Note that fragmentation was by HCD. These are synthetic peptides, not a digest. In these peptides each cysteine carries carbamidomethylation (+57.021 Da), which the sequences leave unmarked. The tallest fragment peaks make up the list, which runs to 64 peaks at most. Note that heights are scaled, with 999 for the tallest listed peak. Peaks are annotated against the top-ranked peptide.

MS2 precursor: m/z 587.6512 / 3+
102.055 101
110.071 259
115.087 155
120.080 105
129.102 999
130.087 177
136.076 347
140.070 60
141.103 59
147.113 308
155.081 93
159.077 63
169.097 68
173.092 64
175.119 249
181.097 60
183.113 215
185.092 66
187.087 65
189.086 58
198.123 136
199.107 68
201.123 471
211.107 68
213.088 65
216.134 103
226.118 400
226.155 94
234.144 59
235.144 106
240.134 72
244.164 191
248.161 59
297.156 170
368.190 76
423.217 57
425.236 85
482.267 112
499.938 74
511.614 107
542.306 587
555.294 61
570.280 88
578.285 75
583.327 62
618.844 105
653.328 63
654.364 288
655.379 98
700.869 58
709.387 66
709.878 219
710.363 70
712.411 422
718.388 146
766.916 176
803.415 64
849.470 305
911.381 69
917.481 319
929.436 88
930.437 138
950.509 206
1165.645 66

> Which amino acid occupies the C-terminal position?
Residue: arginine (R).

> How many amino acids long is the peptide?
It contains 17 residues.

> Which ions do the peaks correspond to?
- 175.119: y(1)+ +R
- 542.306: y(5)+
- 655.379: y(6)+ +L
- 712.411: y(7)+ +G
- 849.470: y(8)+ +H
- 425.236: y(8)++
- 950.509: y(9)+ +T
- 1165.645: y(11)+ +SK
- 583.327: y(11)++
- 618.844: y(12)++ +A
- 654.364: y(13)++ +A
- 718.388: y(14)++ +Q
- 766.916: y(15)++ +P
- 511.614: y(15)+++
- 709.387: y(14)-H2O++
- 709.878: y(14)-NH3++
- 211.107: b(2)-H2O+
- 578.285: b(6)-H2O+
- 102.055: a(1)+
- 201.123: a(2)+
- 159.077: internal-AS
- 198.123: internal-PQ-CO
- 216.134: internal-SK
- 226.118: internal-PQ
- 297.156: internal-PQA
- 368.190: internal-PQAA
- 110.071: Imm-H

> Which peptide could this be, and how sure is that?
EVPQAASKTHGLPQAAR
Match probability: 0.99